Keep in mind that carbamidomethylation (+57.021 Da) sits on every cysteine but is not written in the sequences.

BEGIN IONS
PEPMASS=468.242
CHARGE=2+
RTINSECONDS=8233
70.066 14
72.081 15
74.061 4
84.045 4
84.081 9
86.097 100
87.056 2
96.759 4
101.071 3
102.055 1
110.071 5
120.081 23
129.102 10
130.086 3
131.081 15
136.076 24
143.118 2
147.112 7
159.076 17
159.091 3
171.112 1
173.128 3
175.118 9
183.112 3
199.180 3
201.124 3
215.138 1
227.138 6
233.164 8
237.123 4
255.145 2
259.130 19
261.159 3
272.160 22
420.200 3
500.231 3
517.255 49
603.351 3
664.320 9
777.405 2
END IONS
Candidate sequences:
1. SALFPGGMR, 0.99
Monoisotopic mass: 934.4695 Da | Matched intensity: 70% | Bond coverage: 5 of 8 | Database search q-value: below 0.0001
Ions assigned: 70.066 = immonium P, 86.097 = immonium L/I, 120.081 = immonium F, 131.081 = a2, 159.076 = b2, 175.118 = y1, 233.164 = internal LF-CO, 259.130 = y5(2+), 261.159 = internal LF, 272.160 = b3, 420.200 = y4, 500.231 = y5-NH3, 517.255 = y5, 664.320 = y6, 777.405 = y7

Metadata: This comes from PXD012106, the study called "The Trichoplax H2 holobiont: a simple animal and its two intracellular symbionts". The sample under study is from Trichoplax sp. H2. Sample conditions: material: whole animals. Digested with trypsin. MS2 spectra: HCD, acquired on Q Exactive.